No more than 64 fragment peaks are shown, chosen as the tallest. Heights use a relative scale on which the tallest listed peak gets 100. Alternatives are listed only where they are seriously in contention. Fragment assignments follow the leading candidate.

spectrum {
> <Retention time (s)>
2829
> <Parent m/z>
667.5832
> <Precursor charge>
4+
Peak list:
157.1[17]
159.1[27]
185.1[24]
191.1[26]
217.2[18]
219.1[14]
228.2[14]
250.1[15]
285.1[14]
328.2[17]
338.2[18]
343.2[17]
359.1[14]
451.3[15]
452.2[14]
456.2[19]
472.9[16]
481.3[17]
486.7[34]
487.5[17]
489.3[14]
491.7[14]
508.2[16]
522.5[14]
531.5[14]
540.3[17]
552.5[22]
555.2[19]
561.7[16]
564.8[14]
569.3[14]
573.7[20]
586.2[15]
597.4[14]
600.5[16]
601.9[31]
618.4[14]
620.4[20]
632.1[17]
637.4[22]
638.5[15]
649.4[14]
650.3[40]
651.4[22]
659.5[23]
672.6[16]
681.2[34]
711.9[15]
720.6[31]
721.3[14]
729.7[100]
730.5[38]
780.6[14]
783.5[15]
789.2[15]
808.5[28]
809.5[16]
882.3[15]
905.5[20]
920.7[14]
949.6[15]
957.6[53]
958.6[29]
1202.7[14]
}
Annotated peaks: 729.7 [y15²⁺] | 957.6 [y9] | 650.3 [y20³⁺] | 486.7 [y15³⁺] | 681.2 [y14²⁺] | 601.9 [y12²⁺] | 958.6 [y9 13C] | 808.5 [y17²⁺] | 159.1 [imm. W] | 191.1 [a2] | 637.4 [y13²⁺] | 905.5 [b8] | 882.3 [y18²⁺] | 489.3 [y5] | 1202.7 [y12] | 618.4 [y6] | 219.1 [b2]
Putative peptide: SMWEKGSVFSAPSASGTPNKETAGLK - firm, 99%
Molecular formula: C116H183N31O39S; Precursor mass error: +1.0 ppm; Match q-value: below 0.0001; Protein match: Caldesmon 1 (Cald1, E9QA15); Location: 689-714; Species: Mus musculus; Measured neutral mass: 2666.304 Da; Residues whose order the peaks leave open: S1-M2, W3-G6, S7-V8, S10-A11, S15-T17, P18-K20, T22-K26

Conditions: The sample was prepared from Mus musculus. Digestion: trypsin. Fragments were measured at unit resolution, so match them within 0.5 m/z.